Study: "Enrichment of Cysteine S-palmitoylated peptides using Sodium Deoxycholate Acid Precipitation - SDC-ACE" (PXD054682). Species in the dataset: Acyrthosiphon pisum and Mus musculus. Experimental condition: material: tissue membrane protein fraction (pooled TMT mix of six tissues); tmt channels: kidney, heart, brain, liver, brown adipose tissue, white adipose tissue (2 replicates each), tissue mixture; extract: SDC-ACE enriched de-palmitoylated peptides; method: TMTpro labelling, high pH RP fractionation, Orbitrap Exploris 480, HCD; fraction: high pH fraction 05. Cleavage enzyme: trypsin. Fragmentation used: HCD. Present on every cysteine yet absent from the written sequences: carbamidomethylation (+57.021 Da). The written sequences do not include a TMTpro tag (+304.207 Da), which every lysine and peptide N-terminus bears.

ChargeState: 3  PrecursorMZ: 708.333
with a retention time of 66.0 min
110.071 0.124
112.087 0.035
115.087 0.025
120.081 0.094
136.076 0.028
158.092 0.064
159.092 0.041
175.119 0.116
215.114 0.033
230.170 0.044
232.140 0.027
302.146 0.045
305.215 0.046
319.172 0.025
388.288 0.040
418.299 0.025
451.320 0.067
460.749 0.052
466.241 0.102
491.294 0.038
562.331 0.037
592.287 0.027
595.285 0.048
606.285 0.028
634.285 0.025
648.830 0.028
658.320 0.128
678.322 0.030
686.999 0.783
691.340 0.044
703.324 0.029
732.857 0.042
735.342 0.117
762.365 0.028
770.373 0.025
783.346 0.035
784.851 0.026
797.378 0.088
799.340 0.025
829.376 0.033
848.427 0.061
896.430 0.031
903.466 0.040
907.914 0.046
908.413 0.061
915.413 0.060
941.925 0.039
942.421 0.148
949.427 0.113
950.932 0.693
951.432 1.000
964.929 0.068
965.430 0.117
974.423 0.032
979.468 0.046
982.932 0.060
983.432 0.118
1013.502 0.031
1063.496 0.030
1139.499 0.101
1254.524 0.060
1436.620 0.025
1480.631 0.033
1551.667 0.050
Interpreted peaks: 175.119 -> y1; 232.140 -> y2; 319.172 -> y3; 466.241 -> y4; 595.285 -> y5; 799.340 -> y7; 491.294 -> b1; 562.331 -> b2; 460.749 -> b5 2+; 606.285 -> b7 2+; 691.340 -> b9 2+; 829.376 -> b11 2+; 158.092 -> y1-NH3; 215.114 -> y2-NH3; 302.146 -> y3-NH3; 678.322 -> y6-CH4SO; 735.342 -> y7-CH4SO; 848.427 -> y8-CH4SO; 979.468 -> y9-CH4SO; 1139.499 -> y10-CH4SO; 1254.524 -> y11-CH4SO; 903.466 -> b5-NH3; 1063.496 -> b6-NH3; 686.999 -> precursor-CH4SO 3+; 112.087 -> immonium R-NH3; 120.081 -> immonium F; 159.092 -> immonium W; 305.215 -> tag ion
Proposed peptides:
  WASRDCMLGM(+15.99)EFSGR (prob. 80%)
  WASRDCM(+15.99)LGMEFSGR (prob. 20%)
The peaks do not settle the modification site.
Protein: Fatty acid synthase (Fasn, P19096) | Protein positions: 1585-1599 | Organism: Mus musculus | Neutral mass: 2121.977 Da